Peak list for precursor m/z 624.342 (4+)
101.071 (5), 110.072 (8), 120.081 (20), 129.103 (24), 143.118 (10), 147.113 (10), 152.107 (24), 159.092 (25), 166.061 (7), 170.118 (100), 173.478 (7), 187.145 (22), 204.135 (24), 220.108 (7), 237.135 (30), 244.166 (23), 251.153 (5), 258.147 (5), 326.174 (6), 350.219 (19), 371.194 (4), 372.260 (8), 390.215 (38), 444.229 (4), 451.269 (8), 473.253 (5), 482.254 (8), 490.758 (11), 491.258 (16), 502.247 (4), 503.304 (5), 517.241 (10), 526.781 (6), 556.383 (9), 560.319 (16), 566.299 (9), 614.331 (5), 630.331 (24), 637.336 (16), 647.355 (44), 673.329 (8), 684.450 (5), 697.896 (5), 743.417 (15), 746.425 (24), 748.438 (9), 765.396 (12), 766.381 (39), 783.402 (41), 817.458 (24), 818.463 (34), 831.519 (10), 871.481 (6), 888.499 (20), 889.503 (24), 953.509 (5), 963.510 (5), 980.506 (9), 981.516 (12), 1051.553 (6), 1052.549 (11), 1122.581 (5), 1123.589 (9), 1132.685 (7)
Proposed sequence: KMQELLQTQDFSK[hydroxyisobutyryl]FQALKPK [85%]
Formula: C113H184N28O33S; Theoretical neutral mass: 2493.3301 Da; Share of listed intensity explained: 24%; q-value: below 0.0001; Protein: EH domain-containing protein 1 (Ehd1, Q9WVK4); Location: 358-377; Organism: Mus musculus
Interpreted peaks: 147.113 = y1; 244.166 = y2; 372.260 = y3; 556.383 = y5; 684.450 = y6; 831.519 = y7; 1132.685 = y9; 697.896 = y11²⁺; 517.241 = b4; 630.331 = b5; 743.417 = b6; 871.481 = b7; 783.402 = b19³⁺; 129.103 = y1-H2O; 673.329 = b11-NH3²⁺; 371.194 = int QEL; 101.071 = Q immonium; 120.081 = F immonium

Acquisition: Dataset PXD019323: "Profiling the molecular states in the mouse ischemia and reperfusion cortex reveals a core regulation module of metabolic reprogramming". Sample source (organism): Mus musculus. Proteolytic enzyme: trypsin. Note that the data were acquired on Q Exactive Plus with HCD fragmentation.